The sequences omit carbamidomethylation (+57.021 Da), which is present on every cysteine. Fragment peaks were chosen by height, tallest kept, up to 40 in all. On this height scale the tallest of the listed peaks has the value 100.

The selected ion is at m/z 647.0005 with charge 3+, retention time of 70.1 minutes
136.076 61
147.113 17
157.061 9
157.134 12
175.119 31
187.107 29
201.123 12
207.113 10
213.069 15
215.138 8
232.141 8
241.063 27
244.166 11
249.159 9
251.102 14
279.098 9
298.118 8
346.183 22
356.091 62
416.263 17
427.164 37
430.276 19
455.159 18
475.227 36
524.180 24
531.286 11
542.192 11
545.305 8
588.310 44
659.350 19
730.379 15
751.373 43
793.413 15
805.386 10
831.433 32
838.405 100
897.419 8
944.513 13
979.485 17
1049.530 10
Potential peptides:
- YDIDNKFVITANDLAAR	firm, 99%
Molecular formula: C86H135N23O28
Calculated mass: 1937.9847 Da
Explained intensity: 25%
Cleavages seen: 8 of 16
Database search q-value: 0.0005
Source protein: beta-N-acetylhexosaminidase (DPMN_001001, A0A9D4MGY9)
Residues: 146-162
Species: Dreissena polymorpha
Fragment annotation:
136.08	immonium Y
175.12	y1
251.10	a2
279.10	b2
430.28	y4
545.31	y5
659.35	y6
730.38	y7
831.43	y8
944.51	y9

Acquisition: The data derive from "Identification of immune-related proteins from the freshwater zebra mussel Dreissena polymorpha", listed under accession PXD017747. Source species: Dreissena polymorpha. For digestion, trypsin was used. What were the spectra measured on? Q Exactive HF.